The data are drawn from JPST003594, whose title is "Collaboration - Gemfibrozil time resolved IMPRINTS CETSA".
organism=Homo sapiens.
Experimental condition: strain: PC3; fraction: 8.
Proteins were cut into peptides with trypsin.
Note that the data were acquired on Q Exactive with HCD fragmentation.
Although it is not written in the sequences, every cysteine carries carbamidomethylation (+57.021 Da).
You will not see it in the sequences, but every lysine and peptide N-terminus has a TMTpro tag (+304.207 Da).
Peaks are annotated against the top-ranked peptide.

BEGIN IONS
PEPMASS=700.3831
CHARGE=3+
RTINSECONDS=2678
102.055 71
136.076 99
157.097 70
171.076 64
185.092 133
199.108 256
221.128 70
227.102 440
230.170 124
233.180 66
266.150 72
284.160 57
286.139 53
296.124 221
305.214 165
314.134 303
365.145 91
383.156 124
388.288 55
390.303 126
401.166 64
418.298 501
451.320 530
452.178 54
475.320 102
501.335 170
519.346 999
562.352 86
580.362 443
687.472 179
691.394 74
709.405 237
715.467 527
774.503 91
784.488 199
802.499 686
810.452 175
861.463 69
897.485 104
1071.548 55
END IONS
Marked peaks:
m/z 451.320: y1 +K
m/z 580.362: y2 +E
m/z 709.405: y3 +E
m/z 810.452: y4 +T
m/z 897.485: y5 +S
m/z 1071.548: y7 +SS
m/z 418.298: b1 +L
m/z 519.346: b2 +T
m/z 715.467: b4 +PV
m/z 802.499: b5 +S
m/z 562.352: y2-H2O
m/z 691.394: y3-H2O
m/z 501.335: b2-H2O
m/z 784.488: b5-H2O
m/z 390.303: a1
m/z 687.472: a4
m/z 774.503: a5
m/z 157.097: int. SP-CO
m/z 185.092: int. SP
m/z 199.108: int. TP
m/z 227.102: int. PE
m/z 266.150: int. PVS-H2O
m/z 284.160: int. PVS
m/z 296.124: int. SPE-H2O
m/z 314.134: int. SPE
m/z 401.166: int. SPES
m/z 102.055: imm. E
m/z 305.214: whole tag
ID: LTPVSPESSSTEEK
Reliability: 99%
Chemical formula: C78[13C]14H153N17[15N]4O33
Monoisotopic mass: 2098.1291 Da
Precursor error: -0.8 ppm
Cleavages seen: 10 of 13
From protein: Sequestosome-1 (SQSTM1, Q13501)
Location: 268-281
Organism: Homo sapiens
Order taken from the database: P3-V4, P6-E7